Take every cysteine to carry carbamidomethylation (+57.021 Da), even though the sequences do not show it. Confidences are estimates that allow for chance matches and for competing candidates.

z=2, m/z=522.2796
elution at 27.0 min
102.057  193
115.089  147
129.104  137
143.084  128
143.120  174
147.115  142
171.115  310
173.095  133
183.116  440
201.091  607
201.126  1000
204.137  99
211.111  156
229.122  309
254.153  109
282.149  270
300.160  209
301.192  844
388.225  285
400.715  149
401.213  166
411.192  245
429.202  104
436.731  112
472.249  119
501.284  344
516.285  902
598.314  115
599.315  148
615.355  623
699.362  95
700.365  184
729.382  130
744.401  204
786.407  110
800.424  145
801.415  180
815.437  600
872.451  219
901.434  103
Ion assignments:
102.06 a1
129.10 y1-H2O
143.12 internal VA-CO
147.12 y1
171.12 internal VA
173.10 internal AE-CO
201.09 internal AE
201.13 a2
204.14 y2
211.11 b2-H2O
229.12 b2
282.15 b3-H2O
300.16 b3
301.19 y3
388.23 y4
411.19 b4-H2O
429.20 b4
516.29 y6
615.36 y7
744.40 y8
815.44 y9
Likeliest peptide: EVAEVGASPGK, probability 99%
Modified residues: none
Chemical formula: C44H74N12O17
Calculated mass: 1042.5295 Da
Mass error: +14.5 ppm
Explained intensity: 71%
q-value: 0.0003
Neutral mass: 1042.545 Da
Order not fixed by the main ion series: E1-V2, G6-A7

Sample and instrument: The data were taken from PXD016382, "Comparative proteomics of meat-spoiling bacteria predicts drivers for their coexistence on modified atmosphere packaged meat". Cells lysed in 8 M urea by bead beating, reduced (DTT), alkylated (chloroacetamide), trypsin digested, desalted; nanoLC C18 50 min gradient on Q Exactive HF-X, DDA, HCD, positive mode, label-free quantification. The sample: material: bacterial cells; medium: meat simulation medium; time: exponential growth phase. The proteins were cleaved with trypsin. MS/MS on Q Exactive HF-X, fragmentation by HCD.